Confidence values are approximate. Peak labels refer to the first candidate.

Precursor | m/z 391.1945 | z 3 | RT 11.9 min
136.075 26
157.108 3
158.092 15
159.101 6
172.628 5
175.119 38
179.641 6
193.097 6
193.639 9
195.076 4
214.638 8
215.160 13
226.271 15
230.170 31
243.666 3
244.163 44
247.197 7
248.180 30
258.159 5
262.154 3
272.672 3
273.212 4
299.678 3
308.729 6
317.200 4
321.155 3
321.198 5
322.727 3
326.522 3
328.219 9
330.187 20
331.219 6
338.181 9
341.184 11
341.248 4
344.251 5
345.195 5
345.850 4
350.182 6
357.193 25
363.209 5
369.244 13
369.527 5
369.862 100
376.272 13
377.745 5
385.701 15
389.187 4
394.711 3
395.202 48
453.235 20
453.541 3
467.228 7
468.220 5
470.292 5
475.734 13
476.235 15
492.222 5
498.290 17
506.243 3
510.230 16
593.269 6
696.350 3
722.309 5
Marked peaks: y1 (175.119) | y2 (338.181) | y3 (395.202) | y4 (510.230) | b1²⁺ (193.639) | b2²⁺ (258.159) | b4²⁺ (389.187) | y1-H2O (157.108) | y1-NH3 (158.092) | y2-NH3 (321.155) | y4-H2O (492.222) | y5-CH4SO (593.269) | y6-CH4SO (722.309) | b2-NH3 (498.290) | precursor-CH4SO³⁺ (369.862) | immonium Y (136.075) | cleaved tag (230.170)
Matches:
1. [TMT6plex]-REM[Oxidation]DGYR | 99%
Formula: C45[13C]4H79N14[15N]O16S
Monoisotopic mass: 1170.5654 Da
Matched intensity: 45%
Backbone bonds with an ion: 6 of 6
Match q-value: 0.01
Precursor neutral mass: 1170.562 Da
Stretches of unproven order: none

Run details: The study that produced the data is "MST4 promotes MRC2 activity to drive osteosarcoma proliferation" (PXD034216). The sample derives from Homo sapiens. Recorded for this sample: strain: SaOS-2; material: osteosarcoma cells; tmt mix: MST4 overexpression and empty vector control, three replicates each. Protein digestion was performed with trypsin. The spectra come from Orbitrap Fusion, and fragmentation was by HCD.